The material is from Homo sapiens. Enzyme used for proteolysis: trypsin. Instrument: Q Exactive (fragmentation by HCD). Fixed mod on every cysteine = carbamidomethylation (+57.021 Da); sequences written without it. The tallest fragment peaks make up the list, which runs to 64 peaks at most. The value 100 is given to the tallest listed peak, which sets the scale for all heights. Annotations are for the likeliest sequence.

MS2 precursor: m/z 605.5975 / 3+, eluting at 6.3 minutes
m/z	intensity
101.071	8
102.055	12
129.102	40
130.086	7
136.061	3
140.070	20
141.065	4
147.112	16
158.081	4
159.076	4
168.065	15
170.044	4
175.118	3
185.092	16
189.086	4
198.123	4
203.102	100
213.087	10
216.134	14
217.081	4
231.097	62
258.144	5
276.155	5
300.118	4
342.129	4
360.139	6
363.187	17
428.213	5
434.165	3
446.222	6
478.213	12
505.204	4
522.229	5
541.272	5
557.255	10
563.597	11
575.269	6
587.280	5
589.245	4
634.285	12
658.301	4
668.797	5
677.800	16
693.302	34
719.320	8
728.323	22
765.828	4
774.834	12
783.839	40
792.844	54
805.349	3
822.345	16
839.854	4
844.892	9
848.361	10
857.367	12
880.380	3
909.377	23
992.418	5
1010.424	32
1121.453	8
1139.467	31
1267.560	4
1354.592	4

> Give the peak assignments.
147.112: y1
276.155: y2
363.187: y3
478.213: y4
693.302: y6
822.345: y7
909.377: y8
1010.424: y9
1139.467: y10
1267.560: y11
634.285: y11++
1354.592: y12
677.800: y12++
728.323: y13++
792.844: y14++
857.367: y15++
231.097: b2
360.139: b3
805.349: b7
129.102: y1-H2O
130.086: y1-NH3
258.144: y2-H2O
589.245: y5-NH3
992.418: y9-H2O
1121.453: y10-H2O
668.797: y12-H2O++
719.320: y13-H2O++
783.839: y14-H2O++
848.361: y15-H2O++
213.087: b2-H2O
342.129: b3-H2O
658.301: b6-H2O
203.102: a2
189.086: internal TS
198.123: internal SK-H2O
216.134: internal SK
217.081: internal SE
446.222: internal ETSK
101.071: imm Q
102.055: imm E

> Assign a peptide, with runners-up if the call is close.
1. TEETSKETSESQDSEK 99%

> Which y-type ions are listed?
y1, y2, y3, y4, y6, y7, y8, y9, y10, y11, y12, y13, y14 and y15.

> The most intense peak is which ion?
Ion a2 is the peak at m/z 203.102: the first 2 residues (TE), charge 1+, minus CO.